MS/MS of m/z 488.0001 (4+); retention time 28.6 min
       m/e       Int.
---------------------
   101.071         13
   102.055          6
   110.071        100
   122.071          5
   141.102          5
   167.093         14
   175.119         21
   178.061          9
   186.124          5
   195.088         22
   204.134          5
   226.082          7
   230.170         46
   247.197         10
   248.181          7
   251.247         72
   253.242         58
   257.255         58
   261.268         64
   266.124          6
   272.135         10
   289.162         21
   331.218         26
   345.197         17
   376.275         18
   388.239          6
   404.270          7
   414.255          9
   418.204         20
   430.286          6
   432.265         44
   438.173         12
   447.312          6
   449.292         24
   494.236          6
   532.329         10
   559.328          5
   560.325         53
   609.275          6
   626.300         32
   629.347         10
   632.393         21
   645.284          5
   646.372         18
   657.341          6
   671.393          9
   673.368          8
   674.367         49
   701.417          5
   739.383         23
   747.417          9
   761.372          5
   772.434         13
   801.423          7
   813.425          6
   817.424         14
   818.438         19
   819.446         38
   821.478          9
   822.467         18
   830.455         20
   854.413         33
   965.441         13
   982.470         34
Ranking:
- (+229.16)-TTQNVGHQDLHAENR | 99%
Chemical formula: C77[13C]4H130N27[15N]O28
Theoretical neutral mass: 1947.9714 Da
Cleavages seen: 12 of 14
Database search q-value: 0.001
Measured neutral mass: 1947.971 Da
Ions assigned: 175.12 (y1), 289.16 (y2), 418.20 (y3), 626.30 (y5), 739.38 (y6), 854.41 (y7), 982.47 (y8), 331.22 (b1), 432.27 (b2), 560.33 (b3), 674.37 (b4), 830.46 (b6), 272.14 (y2-NH3), 609.28 (y5-NH3), 965.44 (y8-NH3), 414.26 (b2-H2O), 657.34 (b4-NH3), 813.43 (b6-NH3), 404.27 (a2), 532.33 (a3), 646.37 (a4), 167.09 (int GH-CO), 195.09 (int GH), 266.12 (int HQ), 438.17 (int GHQD), 494.24 (int HQDL), 101.07 (immonium Q), 102.06 (immonium E), 110.07 (immonium H), 230.17 (intact tag)

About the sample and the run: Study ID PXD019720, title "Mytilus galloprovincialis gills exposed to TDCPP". The biological material was derived from Mytilus galloprovincialis. Recorded for this sample: run type: fraction series; material: gills; mixed conditions: control, solvent control (acetone) and TDCPP 10 µg/L at 7 and 28 days; extract: high pH reversed-phase peptide fraction; fraction: fraction 2. The enzyme used for digestion was trypsin. These spectra were measured on LTQ Orbitrap Elite.